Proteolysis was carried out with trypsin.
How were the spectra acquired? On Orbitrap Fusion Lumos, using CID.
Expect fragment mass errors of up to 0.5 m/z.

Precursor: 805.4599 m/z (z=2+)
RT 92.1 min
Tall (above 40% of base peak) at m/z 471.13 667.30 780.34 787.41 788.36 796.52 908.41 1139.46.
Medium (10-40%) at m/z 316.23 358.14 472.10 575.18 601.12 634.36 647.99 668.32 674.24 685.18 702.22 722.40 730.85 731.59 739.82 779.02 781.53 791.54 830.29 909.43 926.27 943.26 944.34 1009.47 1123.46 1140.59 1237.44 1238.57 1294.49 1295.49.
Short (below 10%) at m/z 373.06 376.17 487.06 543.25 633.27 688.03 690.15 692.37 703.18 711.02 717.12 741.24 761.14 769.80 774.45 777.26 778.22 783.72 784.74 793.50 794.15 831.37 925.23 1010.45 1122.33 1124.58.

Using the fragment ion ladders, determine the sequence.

Since the precursor at m/z 805.4599 has charge 2+, its neutral mass is 1608.905 Da.

Here is the y series, read from the C-terminus and starting from water plus a proton (19.018):
y 373.06: +354.04 = an open gap
y 487.06: +114.00 = N
y 601.12: +114.06 = N
y 702.22: +101.10 = T
y 830.29: +128.07 = Q
y 943.26: +112.97 = L/I
y 1139.46: +196.20 = a gap, perhaps P + V
The last y ion falls 470.45 short of MH+, which corresponds to a gap, perhaps L/I + Q, after taking off the terminal +229.16

b series, N-terminal residue first, counted from a proton (1.007):
b1 358.14: +357.13 = Q with the terminal +229.16
b2 471.13: +112.99 = L/I
b4 667.30: +196.17 = a gap, perhaps P + V
b5 780.34: +113.04 = L/I
b6 908.41: +128.07 = Q
b7 1009.47: +101.06 = T
b8 1123.46: +113.99 = N
b9 1237.44: +113.98 = N
b10 1294.49: +57.05 = G
Delta (MH+ - H2O - last b): 297.41 = an open gap

Partial sequence: [TMT6plex]-QL(196.17 Da)LQTNNG(297.41 Da). Each L may be isoleucine.

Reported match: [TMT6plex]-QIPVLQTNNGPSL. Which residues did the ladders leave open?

PV accounts for the 196.17 gap (calc. 196.121).
PSL accounts for the 297.41 gap (calc. 297.169).
Whole peptide: calculated 1608.904 Da, measured 1608.905.

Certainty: almost certain
Interpreted peaks: y4 373.06; y5 487.06; y6 601.12; y7 702.22; y8 830.29; y9 943.26; y11 1139.46; b1 358.14; b2 471.13; b4 667.30; b5 780.34; b6 908.41; b7 1009.47; b8 1123.46; b9 1237.44; b10 1294.49; y7-NH3 685.18; y9-H2O 925.23; y9-NH3 926.27; p-H2O++ 796.52; b2 isotope 472.10; b4 isotope 668.32; y7 isotope 703.18; b5 isotope 781.53; y8 isotope 831.37; b6 isotope 909.43; y9 isotope 944.34; b7 isotope 1010.45; b8 isotope 1124.58; y11 isotope 1140.59; b9 isotope 1238.57; b10 isotope 1295.49